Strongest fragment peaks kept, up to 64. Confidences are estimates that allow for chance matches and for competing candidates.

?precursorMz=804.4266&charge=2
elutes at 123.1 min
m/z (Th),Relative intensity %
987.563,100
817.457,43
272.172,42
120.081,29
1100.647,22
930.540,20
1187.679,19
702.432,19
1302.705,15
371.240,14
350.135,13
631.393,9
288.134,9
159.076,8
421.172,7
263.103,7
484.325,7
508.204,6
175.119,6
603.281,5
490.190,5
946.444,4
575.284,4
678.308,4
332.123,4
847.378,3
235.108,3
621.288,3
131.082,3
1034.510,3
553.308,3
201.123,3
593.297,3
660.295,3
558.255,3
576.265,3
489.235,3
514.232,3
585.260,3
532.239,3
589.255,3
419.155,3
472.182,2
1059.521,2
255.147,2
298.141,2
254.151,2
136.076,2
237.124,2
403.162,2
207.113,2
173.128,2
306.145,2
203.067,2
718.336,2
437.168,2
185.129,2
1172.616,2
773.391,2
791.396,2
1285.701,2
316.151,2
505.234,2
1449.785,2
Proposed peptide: ASFDSLGIDAFLVPR
Est. probability: 99%
Calculated mass: 1606.8355 Da
Error: +2.0 ppm
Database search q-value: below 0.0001
Peak identities:
120.081: imm. F
131.082: a2
159.076: b2
173.128: internal SL-CO
175.119: y1
201.123: internal SL
203.067: internal DS
207.113: internal SF-CO
235.108: internal SF
255.147: y2-NH3
263.103: internal FD
272.172: y2
288.134: b3-H2O
298.141: internal DSL-H2O
306.145: b3
316.151: internal DSL
332.123: internal SFD-H2O
350.135: internal SFD
371.240: y3
403.162: b4-H2O
421.172: b4
437.168: internal SFDS
484.325: y4
490.190: b5-H2O
508.204: b5
593.297: a6
603.281: b6-H2O
621.288: b6
631.393: y5
660.295: b7-H2O
678.308: b7
702.432: y6
773.391: b8-H2O
791.396: b8
817.457: y7
930.540: y8
987.563: y9
1100.647: y10
1187.679: y11
1302.705: y12
1449.785: y13

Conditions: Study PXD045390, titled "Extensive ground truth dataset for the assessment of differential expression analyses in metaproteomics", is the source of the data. Protein cleavage by trypsin. The spectra come from Orbitrap Exploris 480, and fragmentation was by HCD.